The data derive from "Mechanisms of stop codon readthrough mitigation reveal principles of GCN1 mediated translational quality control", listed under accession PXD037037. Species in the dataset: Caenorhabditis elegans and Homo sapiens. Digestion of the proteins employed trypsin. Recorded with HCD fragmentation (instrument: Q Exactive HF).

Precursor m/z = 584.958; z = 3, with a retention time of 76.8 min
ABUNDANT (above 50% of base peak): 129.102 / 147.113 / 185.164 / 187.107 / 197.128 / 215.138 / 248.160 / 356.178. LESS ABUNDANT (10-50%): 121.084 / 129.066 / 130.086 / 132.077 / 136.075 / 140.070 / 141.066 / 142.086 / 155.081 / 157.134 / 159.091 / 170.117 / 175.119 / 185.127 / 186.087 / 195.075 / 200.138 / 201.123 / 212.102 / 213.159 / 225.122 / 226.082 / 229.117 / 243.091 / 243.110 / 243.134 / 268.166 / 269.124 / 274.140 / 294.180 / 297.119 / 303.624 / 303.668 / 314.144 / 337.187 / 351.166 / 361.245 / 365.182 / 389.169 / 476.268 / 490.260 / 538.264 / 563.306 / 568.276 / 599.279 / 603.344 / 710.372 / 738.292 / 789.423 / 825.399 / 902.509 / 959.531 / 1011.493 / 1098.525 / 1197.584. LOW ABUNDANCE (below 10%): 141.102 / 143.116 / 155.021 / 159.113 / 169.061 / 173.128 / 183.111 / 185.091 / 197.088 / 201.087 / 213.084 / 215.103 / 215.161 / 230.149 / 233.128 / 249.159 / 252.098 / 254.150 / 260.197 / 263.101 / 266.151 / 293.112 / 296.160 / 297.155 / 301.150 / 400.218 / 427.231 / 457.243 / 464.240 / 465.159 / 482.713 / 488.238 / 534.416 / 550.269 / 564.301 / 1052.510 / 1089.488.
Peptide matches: {"ELANQVSK[Carboxymethyl]DFSDITK": 0.75}
Fragment assignments: {"147.11": "y(1)", "248.16": "y(2)", "361.25": "y(3)", "476.27": "y(4)", "563.31": "y(5)", "710.37": "y(6)", "825.40": "y(7)", "1011.49": "y(8)", "1098.53": "y(9)", "1197.58": "y(10)", "243.13": "b(2)", "129.10": "y(1)-H2O", "130.09": "y(1)-NH3", "230.15": "y(2)-H2O", "225.12": "b(2)-H2O", "296.16": "b(3)-H2O", "538.26": "b(5)-H2O", "215.14": "a(2)", "314.14": "ANQ internal", "389.17": "SK[Carboxymethyl]D internal", "427.23": "LANQ internal", "465.16": "DFSD internal", "488.24": "VSK[Carboxymethyl]D internal"}